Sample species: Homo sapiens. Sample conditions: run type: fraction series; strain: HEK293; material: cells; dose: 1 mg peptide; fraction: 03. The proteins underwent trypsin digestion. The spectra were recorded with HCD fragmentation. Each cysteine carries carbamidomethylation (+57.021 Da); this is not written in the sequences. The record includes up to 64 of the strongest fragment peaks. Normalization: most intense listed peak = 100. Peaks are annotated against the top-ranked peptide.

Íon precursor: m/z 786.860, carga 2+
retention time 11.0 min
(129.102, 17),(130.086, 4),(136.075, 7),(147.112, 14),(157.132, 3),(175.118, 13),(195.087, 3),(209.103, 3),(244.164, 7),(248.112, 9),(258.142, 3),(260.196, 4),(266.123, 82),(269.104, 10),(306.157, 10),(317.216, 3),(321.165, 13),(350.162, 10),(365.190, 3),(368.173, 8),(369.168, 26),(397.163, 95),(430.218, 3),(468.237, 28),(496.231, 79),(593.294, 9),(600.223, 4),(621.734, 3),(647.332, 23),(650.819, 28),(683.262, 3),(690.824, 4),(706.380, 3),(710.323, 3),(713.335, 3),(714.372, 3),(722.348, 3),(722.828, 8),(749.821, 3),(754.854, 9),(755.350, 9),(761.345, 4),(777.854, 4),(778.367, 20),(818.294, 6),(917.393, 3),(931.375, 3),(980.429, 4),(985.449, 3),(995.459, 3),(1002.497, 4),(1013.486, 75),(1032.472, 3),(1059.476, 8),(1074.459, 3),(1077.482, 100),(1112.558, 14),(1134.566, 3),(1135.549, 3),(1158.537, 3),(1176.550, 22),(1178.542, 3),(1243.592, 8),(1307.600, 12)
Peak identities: y1-H2O = 129.10, y1-NH3 = 130.09, y1 = 147.11, internal-GH = 195.09, b3-H2O = 248.11, y2 = 260.20, b3 = 266.12, internal-HM = 269.10, internal-HMV = 368.17, a4 = 369.17, b4 = 397.16, a5 = 468.24, b5 = 496.23, internal-PSDQGD = 600.22, y7-CH4SO = 714.37, y13^2+ = 722.83, p-CH4SO^2+ = 754.85, p-CH4SO^2+ 13C = 755.35, y7-NH3 = 761.35, p-H2O^2+ = 777.85, y7 = 778.37, b10 = 980.43, y10-CH4SO = 1013.49, y10-H2O = 1059.48, y10 = 1077.48, y11-CH4SO = 1112.56, y11-H2O = 1158.54, y11 = 1176.55, y12-CH4SO = 1243.59, y12 = 1307.60
Candidate sequences:
#1 AGHMVPSDQGDM[+15.9949]ALK 0.99
Modifications: oxidation on M12
Chemical formula: C64H105N19O23S2
Monoisotopic mass: 1571.7072 Da
Explained intensity: 77%
Backbone bonds with an ion: 8 of 14
Source protein: Retinoid-inducible serine carboxypeptidase (SCPEP1, Q9HB40)
Taxon: Homo sapiens
Measured neutral mass: 1571.705 Da